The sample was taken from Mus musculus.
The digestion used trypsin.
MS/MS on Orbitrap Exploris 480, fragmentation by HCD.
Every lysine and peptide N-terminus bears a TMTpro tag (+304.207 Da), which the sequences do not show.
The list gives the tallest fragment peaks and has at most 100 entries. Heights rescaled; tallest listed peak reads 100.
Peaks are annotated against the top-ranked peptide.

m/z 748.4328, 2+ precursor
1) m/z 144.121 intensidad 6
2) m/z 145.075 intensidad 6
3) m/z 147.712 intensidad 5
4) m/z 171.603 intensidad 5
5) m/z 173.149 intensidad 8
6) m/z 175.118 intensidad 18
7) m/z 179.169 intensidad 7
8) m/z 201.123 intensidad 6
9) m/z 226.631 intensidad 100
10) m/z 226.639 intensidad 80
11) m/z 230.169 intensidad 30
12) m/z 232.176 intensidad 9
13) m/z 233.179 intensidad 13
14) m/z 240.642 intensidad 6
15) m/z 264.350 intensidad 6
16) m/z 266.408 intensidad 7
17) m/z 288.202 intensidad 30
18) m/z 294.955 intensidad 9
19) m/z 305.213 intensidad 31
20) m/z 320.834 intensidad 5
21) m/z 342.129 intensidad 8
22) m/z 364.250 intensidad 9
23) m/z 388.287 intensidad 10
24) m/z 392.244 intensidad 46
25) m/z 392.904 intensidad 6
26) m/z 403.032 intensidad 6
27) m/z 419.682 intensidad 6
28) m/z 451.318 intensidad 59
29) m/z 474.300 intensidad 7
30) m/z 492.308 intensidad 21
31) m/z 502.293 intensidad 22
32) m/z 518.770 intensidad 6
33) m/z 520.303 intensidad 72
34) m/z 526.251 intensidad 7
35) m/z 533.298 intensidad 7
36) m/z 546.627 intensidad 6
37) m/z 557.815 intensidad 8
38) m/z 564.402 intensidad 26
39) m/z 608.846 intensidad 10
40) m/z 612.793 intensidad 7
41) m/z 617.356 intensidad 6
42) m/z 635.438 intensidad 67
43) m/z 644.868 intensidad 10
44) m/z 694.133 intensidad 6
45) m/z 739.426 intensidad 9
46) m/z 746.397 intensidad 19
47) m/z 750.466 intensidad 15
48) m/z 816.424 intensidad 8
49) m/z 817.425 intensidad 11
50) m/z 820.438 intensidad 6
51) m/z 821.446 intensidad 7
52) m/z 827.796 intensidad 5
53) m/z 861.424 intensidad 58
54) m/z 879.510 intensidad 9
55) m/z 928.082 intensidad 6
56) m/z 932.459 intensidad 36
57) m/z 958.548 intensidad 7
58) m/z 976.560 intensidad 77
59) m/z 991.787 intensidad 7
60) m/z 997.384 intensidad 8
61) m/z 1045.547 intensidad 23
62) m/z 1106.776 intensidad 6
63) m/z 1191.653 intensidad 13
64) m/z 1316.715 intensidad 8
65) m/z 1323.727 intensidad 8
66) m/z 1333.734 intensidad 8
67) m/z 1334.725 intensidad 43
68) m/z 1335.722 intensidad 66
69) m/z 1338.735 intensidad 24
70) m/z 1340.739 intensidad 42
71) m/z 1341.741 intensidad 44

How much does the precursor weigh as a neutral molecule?
Mass (neutral) 1494.851 Da, computed as (m/z − 1.00728) × 2.

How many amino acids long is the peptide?
Residue count: 8.

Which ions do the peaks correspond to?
{"y1 +K": 451.318, "y2 +L": 564.402, "y3 +A": 635.438, "y4 +D": 750.466, "y5 +E": 879.510, "y6 +P": 976.560, "b1 +S": 392.244, "b2 +Q": 520.303, "b3 +P": 617.356, "b4 +E": 746.397, "b5 +D": 861.424, "b6 +A": 932.459, "b7 +L": 1045.547, "y6-H2O": 958.548, "b2-H2O": 502.293, "a1": 364.250, "a2": 492.308, "prec-H2O^2": 739.426, "internal-PED": 342.129, "internal-PEDAL": 526.251, "whole tag": 305.213}

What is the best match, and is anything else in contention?
- SQPEDALK: confident